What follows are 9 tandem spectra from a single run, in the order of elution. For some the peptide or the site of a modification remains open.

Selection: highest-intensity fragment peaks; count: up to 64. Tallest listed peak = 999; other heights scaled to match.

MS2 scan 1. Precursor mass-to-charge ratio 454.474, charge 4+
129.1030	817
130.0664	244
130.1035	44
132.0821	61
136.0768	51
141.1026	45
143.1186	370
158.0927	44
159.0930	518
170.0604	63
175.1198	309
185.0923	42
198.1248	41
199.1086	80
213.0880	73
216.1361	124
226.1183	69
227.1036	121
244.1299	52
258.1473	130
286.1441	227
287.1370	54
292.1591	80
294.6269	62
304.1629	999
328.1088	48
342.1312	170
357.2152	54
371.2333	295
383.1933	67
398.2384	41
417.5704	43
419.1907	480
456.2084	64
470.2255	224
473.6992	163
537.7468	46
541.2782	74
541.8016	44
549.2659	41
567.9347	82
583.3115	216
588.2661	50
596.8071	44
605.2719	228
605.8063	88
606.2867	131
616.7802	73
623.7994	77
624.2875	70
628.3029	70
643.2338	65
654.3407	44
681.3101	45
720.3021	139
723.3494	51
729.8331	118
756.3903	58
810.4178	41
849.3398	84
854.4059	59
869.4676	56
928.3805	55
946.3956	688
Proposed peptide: not identified

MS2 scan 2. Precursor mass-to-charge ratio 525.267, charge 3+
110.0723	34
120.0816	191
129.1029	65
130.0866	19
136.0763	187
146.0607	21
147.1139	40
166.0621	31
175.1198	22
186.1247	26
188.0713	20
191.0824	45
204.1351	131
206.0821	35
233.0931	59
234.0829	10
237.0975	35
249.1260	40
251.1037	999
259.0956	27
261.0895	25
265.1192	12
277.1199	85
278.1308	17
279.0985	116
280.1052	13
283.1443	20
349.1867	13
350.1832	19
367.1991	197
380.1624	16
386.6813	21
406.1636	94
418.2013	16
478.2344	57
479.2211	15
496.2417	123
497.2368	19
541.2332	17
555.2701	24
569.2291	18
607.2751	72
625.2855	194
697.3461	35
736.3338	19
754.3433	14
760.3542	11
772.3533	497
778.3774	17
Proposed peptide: (fo)-HALLEADVAAHQDR (confidence 0.40)
Peak identities:
110.0723	34	immonium H
120.0816	191	?
129.1029	65	?
130.0866	19	?
136.0763	187	?
146.0607	21	?
147.1139	40	?
166.0621	31	b1
175.1198	22	y1
186.1247	26	?
188.0713	20	?
191.0824	45	?
204.1351	131	?
206.0821	35	?
233.0931	59	?
234.0829	10	?
237.0975	35	b2
249.1260	40	?
251.1037	999	?
259.0956	27	?
261.0895	25	?
265.1192	12	?
277.1199	85	?
278.1308	17	y4^2
279.0985	116	?
280.1052	13	?
283.1443	20	?
349.1867	13	?
350.1832	19	b3
367.1991	197	?
380.1624	16	?
386.6813	21	?
406.1636	94	?
418.2013	16	y3
478.2344	57	?
479.2211	15	?
496.2417	123	?
497.2368	19	?
541.2332	17	?
555.2701	24	y4
569.2291	18	?
607.2751	72	?
625.2855	194	?
697.3461	35	y6
736.3338	19	?
754.3433	14	?
760.3542	11	b7-18
772.3533	497	?
778.3774	17	b7

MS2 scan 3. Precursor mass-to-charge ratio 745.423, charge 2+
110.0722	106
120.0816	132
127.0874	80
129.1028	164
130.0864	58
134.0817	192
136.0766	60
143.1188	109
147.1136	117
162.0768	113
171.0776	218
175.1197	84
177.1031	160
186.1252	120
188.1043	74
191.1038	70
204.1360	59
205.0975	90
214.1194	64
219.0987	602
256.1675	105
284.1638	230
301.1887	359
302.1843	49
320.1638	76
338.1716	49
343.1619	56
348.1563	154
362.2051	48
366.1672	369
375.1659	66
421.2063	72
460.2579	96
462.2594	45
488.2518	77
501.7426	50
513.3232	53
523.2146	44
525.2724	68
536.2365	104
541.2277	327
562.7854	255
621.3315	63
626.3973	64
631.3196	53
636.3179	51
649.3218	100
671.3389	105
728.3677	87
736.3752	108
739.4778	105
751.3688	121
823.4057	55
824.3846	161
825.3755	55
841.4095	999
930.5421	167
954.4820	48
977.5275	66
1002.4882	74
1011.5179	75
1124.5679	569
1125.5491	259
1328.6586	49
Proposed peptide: unassigned

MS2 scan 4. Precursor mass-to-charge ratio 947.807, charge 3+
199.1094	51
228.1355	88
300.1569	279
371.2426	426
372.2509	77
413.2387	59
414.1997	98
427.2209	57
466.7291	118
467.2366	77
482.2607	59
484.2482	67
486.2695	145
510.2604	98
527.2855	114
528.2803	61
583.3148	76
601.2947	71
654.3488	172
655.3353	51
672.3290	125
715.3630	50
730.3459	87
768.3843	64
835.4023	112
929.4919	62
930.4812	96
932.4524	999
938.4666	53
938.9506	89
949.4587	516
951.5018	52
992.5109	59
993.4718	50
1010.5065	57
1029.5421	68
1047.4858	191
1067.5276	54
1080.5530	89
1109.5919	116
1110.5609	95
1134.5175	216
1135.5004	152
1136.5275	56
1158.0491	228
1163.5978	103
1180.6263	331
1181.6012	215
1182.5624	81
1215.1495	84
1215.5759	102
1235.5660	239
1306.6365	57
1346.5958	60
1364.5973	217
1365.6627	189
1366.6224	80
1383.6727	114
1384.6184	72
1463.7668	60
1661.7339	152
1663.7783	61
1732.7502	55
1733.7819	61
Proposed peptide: IGELNPEDK(me)VAPTVETSDPYADDPVR (confidence 0.50) / IGELNPE(me)DKVAPTVETSDPYADDPVR (confidence 0.20) / IGELNPED(me)KVAPTVETSDPYADDPVR (confidence 0.15)
Positional isomers that this scan does not fully resolve.
Peak identities for the first candidate:
199.1094	51	PT internal
228.1355	88	LN internal
300.1569	279	b3
371.2426	426	y3
372.2509	77	?
413.2387	59	b4
414.1997	98	GELN internal
427.2209	57	PTVE internal
466.7291	118	y8^2
467.2366	77	?
482.2607	59	?
484.2482	67	?
486.2695	145	y4
510.2604	98	b5-17
527.2855	114	b5
528.2803	61	?
583.3148	76	PEDK(me)V internal
601.2947	71	y5
654.3488	172	PEDK(me)VA internal
655.3353	51	?
672.3290	125	y6
715.3630	50	?
730.3459	87	?
768.3843	64	?
835.4023	112	y7
929.4919	62	?
930.4812	96	?
932.4524	999	y8
938.4666	53	?
938.9506	89	?
949.4587	516	?
951.5018	52	?
992.5109	59	b9-18
993.4718	50	b9-17
1010.5065	57	b9
1029.5421	68	?
1047.4858	191	y9
1067.5276	54	?
1080.5530	89	?
1109.5919	116	b10
1110.5609	95	?
1134.5175	216	y10
1135.5004	152	?
1136.5275	56	?
1158.0491	228	y21^2
1163.5978	103	b11-17
1180.6263	331	b11
1181.6012	215	?
1182.5624	81	?
1215.1495	84	?
1215.5759	102	?
1235.5660	239	y11
1306.6365	57	?
1346.5958	60	y12-18
1364.5973	217	y12
1365.6627	189	?
1366.6224	80	?
1383.6727	114	?
1384.6184	72	?
1463.7668	60	?
1661.7339	152	y15
1663.7783	61	?
1732.7502	55	?
1733.7819	61	?

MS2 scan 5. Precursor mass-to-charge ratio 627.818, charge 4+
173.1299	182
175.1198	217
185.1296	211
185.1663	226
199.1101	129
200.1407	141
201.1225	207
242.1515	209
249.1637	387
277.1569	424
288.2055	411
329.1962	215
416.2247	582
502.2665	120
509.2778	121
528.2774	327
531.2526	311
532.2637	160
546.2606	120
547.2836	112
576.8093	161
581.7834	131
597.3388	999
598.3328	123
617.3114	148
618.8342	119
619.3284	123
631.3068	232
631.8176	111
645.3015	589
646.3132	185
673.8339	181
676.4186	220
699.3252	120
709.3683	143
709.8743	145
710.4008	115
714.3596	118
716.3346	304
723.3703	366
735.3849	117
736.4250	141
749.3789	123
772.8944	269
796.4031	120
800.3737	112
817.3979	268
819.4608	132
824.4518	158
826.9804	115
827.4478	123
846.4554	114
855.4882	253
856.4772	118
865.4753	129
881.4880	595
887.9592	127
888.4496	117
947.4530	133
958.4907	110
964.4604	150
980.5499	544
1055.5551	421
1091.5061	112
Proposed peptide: ALGISPFHEH(cam)AEVVFTANDSGPR (confidence 0.30) / ALGISPFH(cam)EHAEVVFTANDSGPR (confidence 0.30)
Positional isomers that this scan does not fully resolve.
Peak identities for the first candidate:
173.1299	182	?
175.1198	217	y1
185.1296	211	b2
185.1663	226	?
199.1101	129	?
200.1407	141	?
201.1225	207	?
242.1515	209	b3
249.1637	387	?
277.1569	424	?
288.2055	411	?
329.1962	215	y3
416.2247	582	y4
502.2665	120	?
509.2778	121	?
528.2774	327	?
531.2526	311	y5
532.2637	160	y10^2
546.2606	120	?
547.2836	112	?
576.8093	161	?
581.7834	131	y21^4
597.3388	999	?
598.3328	123	?
617.3114	148	?
618.8342	119	?
619.3284	123	?
631.3068	232	?
631.8176	111	?
645.3015	589	y6
646.3132	185	y12^2
673.8339	181	b12^2
676.4186	220	?
699.3252	120	?
709.3683	143	?
709.8743	145	?
710.4008	115	?
714.3596	118	b13-18^2
716.3346	304	y7
723.3703	366	b13^2
735.3849	117	?
736.4250	141	?
749.3789	123	?
772.8944	269	b14^2
796.4031	120	?
800.3737	112	y8-17
817.3979	268	y8
819.4608	132	?
824.4518	158	?
826.9804	115	?
827.4478	123	?
846.4554	114	?
855.4882	253	?
856.4772	118	?
865.4753	129	?
881.4880	595	?
887.9592	127	b16-18^2
888.4496	117	?
947.4530	133	?
958.4907	110	?
964.4604	150	y9
980.5499	544	?
1055.5551	421	?
1091.5061	112	?

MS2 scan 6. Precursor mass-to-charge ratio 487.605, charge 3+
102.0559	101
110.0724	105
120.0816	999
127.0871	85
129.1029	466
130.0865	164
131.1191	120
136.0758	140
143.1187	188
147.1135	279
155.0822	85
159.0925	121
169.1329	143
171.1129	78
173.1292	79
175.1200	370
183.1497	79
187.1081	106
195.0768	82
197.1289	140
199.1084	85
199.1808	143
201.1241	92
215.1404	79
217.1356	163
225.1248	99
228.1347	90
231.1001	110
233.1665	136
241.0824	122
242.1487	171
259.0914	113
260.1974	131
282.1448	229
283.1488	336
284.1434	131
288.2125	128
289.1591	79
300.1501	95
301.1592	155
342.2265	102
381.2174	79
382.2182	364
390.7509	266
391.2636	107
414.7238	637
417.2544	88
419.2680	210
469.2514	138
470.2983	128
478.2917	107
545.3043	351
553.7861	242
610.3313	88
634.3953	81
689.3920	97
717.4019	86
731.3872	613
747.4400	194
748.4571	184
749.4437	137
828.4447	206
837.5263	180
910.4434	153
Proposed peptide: no confident match

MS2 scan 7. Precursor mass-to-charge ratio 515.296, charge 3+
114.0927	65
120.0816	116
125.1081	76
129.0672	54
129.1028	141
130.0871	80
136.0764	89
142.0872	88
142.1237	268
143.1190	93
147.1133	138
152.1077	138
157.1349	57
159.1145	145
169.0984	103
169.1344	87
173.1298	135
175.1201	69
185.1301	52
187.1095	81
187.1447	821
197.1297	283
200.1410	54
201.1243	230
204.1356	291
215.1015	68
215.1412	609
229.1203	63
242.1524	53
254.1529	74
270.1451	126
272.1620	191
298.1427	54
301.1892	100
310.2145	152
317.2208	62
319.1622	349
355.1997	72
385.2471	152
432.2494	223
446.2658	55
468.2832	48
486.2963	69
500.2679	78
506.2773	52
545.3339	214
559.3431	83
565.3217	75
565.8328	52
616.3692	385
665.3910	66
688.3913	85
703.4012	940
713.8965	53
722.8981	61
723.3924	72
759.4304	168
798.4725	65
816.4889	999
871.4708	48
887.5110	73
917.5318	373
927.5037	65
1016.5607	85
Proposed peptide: VDSLLENLEKIE(me)K (confidence 0.30) / VDSLLENLEK(me)IEK (confidence 0.05)
Positional isomers that this scan does not fully resolve.
Peak identities for the first candidate:
114.0927	65	?
120.0816	116	?
125.1081	76	?
129.0672	54	?
129.1028	141	y1-18
130.0871	80	y1-17
136.0764	89	?
142.0872	88	?
142.1237	268	?
143.1190	93	?
147.1133	138	y1
152.1077	138	?
157.1349	57	?
159.1145	145	?
169.0984	103	?
169.1344	87	?
173.1298	135	?
175.1201	69	?
185.1301	52	?
187.1095	81	a2
187.1447	821	?
197.1297	283	?
200.1410	54	?
201.1243	230	?
204.1356	291	?
215.1015	68	b2
215.1412	609	?
229.1203	63	?
242.1524	53	?
254.1529	74	?
270.1451	126	?
272.1620	191	y2-18
298.1427	54	?
301.1892	100	?
310.2145	152	?
317.2208	62	?
319.1622	349	?
355.1997	72	?
385.2471	152	y3-18
432.2494	223	?
446.2658	55	?
468.2832	48	?
486.2963	69	?
500.2679	78	y8-17^2
506.2773	52	?
545.3339	214	?
559.3431	83	?
565.3217	75	y9^2
565.8328	52	?
616.3692	385	?
665.3910	66	y11^2
688.3913	85	?
703.4012	940	?
713.8965	53	y12-18^2
722.8981	61	y12^2
723.3924	72	?
759.4304	168	?
798.4725	65	?
816.4889	999	?
871.4708	48	?
887.5110	73	y7
917.5318	373	?
927.5037	65	?
1016.5607	85	y8

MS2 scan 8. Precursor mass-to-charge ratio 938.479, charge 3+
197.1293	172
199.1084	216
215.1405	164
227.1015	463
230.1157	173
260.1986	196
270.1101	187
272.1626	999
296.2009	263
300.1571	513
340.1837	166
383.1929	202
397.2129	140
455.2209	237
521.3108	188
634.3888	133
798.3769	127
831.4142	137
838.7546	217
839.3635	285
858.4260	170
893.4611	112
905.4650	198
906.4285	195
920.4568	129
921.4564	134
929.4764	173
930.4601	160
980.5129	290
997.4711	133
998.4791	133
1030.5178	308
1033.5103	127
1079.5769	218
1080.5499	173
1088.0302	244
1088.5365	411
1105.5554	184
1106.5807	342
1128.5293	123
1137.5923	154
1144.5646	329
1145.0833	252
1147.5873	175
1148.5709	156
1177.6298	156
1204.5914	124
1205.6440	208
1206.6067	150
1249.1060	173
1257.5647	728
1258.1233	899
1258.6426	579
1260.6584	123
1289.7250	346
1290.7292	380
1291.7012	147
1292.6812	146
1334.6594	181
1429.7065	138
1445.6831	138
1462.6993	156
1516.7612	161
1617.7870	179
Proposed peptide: (cam)-IEPELDGSAQVTSHDASTNGLINFIK (confidence 0.30) / IE(cam)PELDGSAQVTSHDASTNGLINFIK (confidence 0.05)
Positional isomers that this scan does not fully resolve.
Peak identities for the first candidate:
197.1293	172	?
199.1084	216	?
215.1405	164	?
227.1015	463	?
230.1157	173	?
260.1986	196	y2
270.1101	187	?
272.1626	999	a2
296.2009	263	?
300.1571	513	b2
340.1837	166	PEL internal
383.1929	202	?
397.2129	140	b3
455.2209	237	?
521.3108	188	y4
634.3888	133	y5
798.3769	127	?
831.4142	137	?
838.7546	217	y24^3
839.3635	285	?
858.4260	170	?
893.4611	112	?
905.4650	198	?
906.4285	195	?
920.4568	129	?
921.4564	134	?
929.4764	173	?
930.4601	160	?
980.5129	290	?
997.4711	133	?
998.4791	133	?
1030.5178	308	y20^2
1033.5103	127	?
1079.5769	218	?
1080.5499	173	?
1088.0302	244	y21^2
1088.5365	411	y21^2 13C
1105.5554	184	?
1106.5807	342	?
1128.5293	123	?
1137.5923	154	?
1144.5646	329	y22^2
1145.0833	252	?
1147.5873	175	?
1148.5709	156	?
1177.6298	156	?
1204.5914	124	?
1205.6440	208	?
1206.6067	150	?
1249.1060	173	y24-17^2
1257.5647	728	?
1258.1233	899	?
1258.6426	579	?
1260.6584	123	?
1289.7250	346	?
1290.7292	380	?
1291.7012	147	?
1292.6812	146	y12
1334.6594	181	?
1429.7065	138	?
1445.6831	138	?
1462.6993	156	?
1516.7612	161	y14
1617.7870	179	?

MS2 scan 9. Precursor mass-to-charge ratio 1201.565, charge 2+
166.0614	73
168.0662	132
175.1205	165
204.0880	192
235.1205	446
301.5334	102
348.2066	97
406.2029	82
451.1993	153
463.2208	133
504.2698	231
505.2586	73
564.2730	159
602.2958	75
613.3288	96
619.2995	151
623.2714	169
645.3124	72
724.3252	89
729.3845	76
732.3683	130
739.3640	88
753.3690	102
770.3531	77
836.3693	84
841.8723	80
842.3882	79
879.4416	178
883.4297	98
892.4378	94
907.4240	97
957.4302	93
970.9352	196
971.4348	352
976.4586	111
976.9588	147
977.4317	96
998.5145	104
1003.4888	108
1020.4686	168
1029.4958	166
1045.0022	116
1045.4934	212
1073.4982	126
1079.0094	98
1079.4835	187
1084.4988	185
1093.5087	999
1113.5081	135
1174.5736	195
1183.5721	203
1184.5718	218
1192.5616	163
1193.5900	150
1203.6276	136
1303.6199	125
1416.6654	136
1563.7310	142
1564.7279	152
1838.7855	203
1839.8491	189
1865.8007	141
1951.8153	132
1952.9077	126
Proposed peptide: TDPHLC(cam)DFLETH(cam)FLDEEVK (confidence 0.75)
Peak identities:
166.0614	73	?
168.0662	132	?
175.1205	165	?
204.0880	192	?
235.1205	446	?
301.5334	102	?
348.2066	97	?
406.2029	82	?
451.1993	153	b4
463.2208	133	?
504.2698	231	y4
505.2586	73	?
564.2730	159	b5
602.2958	75	?
613.3288	96	?
619.2995	151	y5
623.2714	169	?
645.3124	72	?
724.3252	89	?
729.3845	76	?
732.3683	130	y6
739.3640	88	?
753.3690	102	?
770.3531	77	?
836.3693	84	?
841.8723	80	?
842.3882	79	?
879.4416	178	y7
883.4297	98	?
892.4378	94	?
907.4240	97	?
957.4302	93	?
970.9352	196	?
971.4348	352	?
976.4586	111	y15^2
976.9588	147	y15^2 13C
977.4317	96	?
998.5145	104	?
1003.4888	108	?
1020.4686	168	?
1029.4958	166	?
1045.0022	116	y16^2
1045.4934	212	?
1073.4982	126	?
1079.0094	98	?
1079.4835	187	?
1084.4988	185	y17-18^2
1093.5087	999	y17^2
1113.5081	135	?
1174.5736	195	y9
1183.5721	203	?
1184.5718	218	?
1192.5616	163	precursor-18^2
1193.5900	150	?
1203.6276	136	?
1303.6199	125	y10
1416.6654	136	?
1563.7310	142	?
1564.7279	152	?
1838.7855	203	?
1839.8491	189	?
1865.8007	141	?
1951.8153	132	?
1952.9077	126	?

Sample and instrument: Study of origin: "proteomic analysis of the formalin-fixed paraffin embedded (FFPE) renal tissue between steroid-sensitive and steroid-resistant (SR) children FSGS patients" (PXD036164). The sample material stems from Homo sapiens. The sample: material: kidney biopsy, formalin-fixed paraffin-embedded; clinical group: focal segmental glomerulosclerosis (children). Protein digestion was performed with trypsin. The instrument was Q Exactive HF, and the fragmentation method was HCD.